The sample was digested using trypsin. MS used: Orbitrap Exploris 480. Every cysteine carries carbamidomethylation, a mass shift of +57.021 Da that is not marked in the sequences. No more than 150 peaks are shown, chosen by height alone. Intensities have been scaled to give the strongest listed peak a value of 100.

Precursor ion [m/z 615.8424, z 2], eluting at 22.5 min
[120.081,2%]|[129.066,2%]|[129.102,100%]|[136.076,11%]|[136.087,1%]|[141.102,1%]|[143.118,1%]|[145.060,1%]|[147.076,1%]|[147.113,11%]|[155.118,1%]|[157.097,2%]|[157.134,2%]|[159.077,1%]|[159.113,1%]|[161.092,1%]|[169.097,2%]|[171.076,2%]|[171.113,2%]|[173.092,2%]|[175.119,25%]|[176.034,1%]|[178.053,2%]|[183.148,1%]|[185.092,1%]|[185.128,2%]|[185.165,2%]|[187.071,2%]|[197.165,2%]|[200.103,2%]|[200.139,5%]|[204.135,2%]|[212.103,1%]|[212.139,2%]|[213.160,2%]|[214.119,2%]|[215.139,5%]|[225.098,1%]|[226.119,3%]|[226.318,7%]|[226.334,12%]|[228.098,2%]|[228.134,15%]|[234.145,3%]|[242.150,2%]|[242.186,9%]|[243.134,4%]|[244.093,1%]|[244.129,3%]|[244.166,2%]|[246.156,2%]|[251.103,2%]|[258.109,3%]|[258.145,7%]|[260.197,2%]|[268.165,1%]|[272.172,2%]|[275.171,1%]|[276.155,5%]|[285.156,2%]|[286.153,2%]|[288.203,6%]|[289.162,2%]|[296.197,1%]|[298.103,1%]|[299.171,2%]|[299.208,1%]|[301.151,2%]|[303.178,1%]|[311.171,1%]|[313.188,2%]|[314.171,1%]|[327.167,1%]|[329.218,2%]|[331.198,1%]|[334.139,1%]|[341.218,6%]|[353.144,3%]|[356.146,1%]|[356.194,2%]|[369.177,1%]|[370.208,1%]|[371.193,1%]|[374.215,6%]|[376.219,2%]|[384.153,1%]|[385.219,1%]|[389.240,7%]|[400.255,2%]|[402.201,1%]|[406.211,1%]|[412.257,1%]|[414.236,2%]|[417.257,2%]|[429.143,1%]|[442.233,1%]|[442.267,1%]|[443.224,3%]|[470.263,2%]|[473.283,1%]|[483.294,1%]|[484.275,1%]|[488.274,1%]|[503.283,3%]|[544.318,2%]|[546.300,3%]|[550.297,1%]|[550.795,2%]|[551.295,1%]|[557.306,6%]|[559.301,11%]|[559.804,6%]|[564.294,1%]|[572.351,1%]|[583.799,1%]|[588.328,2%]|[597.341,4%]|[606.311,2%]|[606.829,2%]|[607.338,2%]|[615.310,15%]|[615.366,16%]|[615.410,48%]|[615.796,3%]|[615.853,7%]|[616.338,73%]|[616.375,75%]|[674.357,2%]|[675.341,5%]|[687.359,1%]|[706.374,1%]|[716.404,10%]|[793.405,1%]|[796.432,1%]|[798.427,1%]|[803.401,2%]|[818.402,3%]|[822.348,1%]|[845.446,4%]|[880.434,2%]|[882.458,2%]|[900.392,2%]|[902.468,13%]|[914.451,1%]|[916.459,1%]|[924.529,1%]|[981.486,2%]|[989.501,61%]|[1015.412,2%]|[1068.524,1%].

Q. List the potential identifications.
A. LKSGETAANIAR (very strong, 99%)

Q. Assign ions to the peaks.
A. y1 (175.119), y2 (246.156), y4 (473.283), y5 (544.318), y7 (716.404), y8 (845.446), y9 (902.468), y10 (989.501), y11^2 (559.301), b2 (242.186), b3 (329.218), y9-NH3^2 (443.224), y11-H2O^2 (550.297), b8-NH3^2 (371.193), internal TAA-H2O (226.119), internal TAA (244.129), internal ANI (299.171), internal AANI (370.208), internal KSGE (402.201), y11^2 13C (559.804)
Likely interfering peptide: YSTSSSSGVTAGK [z=2] - y1 (147.113), y2 (204.135), b2 (251.103), y3 (275.171), y4 (376.219), y8 (706.374), y9 (793.405), y10 (880.434), y11 (981.486)